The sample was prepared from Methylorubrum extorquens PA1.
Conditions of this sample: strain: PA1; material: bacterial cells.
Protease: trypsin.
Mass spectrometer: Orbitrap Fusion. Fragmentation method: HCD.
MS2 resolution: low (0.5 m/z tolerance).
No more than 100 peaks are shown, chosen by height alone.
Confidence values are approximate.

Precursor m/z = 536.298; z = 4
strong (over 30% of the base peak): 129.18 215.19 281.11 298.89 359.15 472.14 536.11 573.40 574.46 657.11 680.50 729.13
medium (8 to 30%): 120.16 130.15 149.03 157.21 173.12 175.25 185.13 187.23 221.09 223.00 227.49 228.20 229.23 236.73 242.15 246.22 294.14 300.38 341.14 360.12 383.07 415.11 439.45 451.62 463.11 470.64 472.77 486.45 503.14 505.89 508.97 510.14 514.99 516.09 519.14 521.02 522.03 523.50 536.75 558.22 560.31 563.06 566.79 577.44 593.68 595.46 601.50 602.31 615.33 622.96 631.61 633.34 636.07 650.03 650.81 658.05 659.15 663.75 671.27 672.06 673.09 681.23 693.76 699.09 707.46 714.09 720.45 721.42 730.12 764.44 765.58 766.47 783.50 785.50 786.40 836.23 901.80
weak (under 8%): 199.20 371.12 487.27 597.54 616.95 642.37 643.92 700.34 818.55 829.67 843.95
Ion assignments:
175.25	y1 +R
246.22	y2 +A
359.15	y3 +L
472.14	y4 +I
573.40	y5 +T
783.50	y7 +PL
843.95	y15^2
901.80	y16^2 +D
341.14	b3 +(carb)-LAL
622.96	b11^2
680.50	b12^2 +D
729.13	b13^2 +P
785.50	b14^2 +L
836.23	b15^2 +T
129.18	a1
157.21	b1 or y1-H2O
228.20	b2 or y2-H2O
360.12	y3 isotope
574.46	y5 isotope
Leading candidate: (carb)-LALDTHKDHLGDPLTILAR (80%); or LALDTHK(carb)DHLGDPLTILAR (5%)
Neutral mass: 2141.163 Da